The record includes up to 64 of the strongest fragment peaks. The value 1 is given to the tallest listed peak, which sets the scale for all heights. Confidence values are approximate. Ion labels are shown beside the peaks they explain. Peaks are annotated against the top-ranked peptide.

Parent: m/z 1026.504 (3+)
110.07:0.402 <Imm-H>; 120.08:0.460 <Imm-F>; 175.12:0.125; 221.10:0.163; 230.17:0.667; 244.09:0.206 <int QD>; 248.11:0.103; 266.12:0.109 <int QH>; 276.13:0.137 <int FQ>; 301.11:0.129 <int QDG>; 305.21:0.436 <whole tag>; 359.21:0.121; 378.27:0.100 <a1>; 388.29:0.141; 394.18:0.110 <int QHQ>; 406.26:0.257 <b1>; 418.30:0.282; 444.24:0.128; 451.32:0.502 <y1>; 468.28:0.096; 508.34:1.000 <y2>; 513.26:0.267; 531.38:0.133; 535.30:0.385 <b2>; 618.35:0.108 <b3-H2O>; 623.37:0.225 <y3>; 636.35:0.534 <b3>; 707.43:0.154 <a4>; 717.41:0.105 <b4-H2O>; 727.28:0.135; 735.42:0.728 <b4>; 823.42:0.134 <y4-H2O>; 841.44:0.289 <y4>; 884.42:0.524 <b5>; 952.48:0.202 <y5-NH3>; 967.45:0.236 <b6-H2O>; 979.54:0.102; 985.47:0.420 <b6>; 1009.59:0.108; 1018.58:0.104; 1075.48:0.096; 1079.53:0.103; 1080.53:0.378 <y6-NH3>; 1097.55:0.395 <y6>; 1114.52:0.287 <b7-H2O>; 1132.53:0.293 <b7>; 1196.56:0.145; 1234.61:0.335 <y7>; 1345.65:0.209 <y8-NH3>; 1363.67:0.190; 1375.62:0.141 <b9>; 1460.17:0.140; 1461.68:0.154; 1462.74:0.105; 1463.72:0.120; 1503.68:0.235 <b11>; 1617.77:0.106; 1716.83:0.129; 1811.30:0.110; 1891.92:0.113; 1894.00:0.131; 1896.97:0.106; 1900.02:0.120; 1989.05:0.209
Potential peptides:
1. [+304.2071]-TETVC[+45.9877]TFQDGALVQHQQW[+31.9898]DGK[+304.2071] (prob. 0.40)

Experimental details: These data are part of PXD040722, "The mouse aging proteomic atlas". Sample source (organism): Mus musculus. The digest was prepared with trypsin. The instrument was Orbitrap Fusion Lumos.